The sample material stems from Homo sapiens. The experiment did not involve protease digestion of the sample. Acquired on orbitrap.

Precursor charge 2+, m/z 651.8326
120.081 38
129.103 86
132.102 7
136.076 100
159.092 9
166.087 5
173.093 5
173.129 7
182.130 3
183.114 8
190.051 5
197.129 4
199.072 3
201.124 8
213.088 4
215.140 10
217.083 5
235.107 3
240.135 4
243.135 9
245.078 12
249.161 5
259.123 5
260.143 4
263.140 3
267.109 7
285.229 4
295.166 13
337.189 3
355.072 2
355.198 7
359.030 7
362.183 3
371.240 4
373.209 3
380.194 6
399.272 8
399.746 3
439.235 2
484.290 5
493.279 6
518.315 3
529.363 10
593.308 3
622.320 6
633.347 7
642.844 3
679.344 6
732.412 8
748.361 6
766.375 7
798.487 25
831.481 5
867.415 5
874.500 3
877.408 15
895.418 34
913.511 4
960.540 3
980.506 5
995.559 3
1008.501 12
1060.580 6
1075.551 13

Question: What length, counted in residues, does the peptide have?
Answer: 11 amino acid residues.

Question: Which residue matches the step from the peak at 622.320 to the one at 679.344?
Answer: The separation is 57.024, consistent with glycine (G) at residue mass 57.021.

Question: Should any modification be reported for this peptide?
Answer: No modification to report.

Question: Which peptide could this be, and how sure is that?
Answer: HELLEGSEIYL
ID confidence: 0.99

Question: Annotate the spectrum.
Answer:
ion	m/z
y1	132.10
Imm-Y	136.08
b2	267.11
y2	295.17
b3-H2O	362.18
b3	380.19
b4	493.28
b5	622.32
b6	679.34
b7-H2O	748.36
b7	766.38
b8-H2O	877.41
b8	895.42
a9	980.51
b9	1008.50

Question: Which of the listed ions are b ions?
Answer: b2, b3, b4, b5, b6, b7, b8 and b9.

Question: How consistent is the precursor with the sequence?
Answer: The calculated m/z comes out at 651.8324, for an error of +0.2 ppm.

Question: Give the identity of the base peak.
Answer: The peak at m/z 136.076 is the ion Imm-Y, which here means the immonium ion of tyrosine.

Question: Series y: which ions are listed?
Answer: y1 and y2.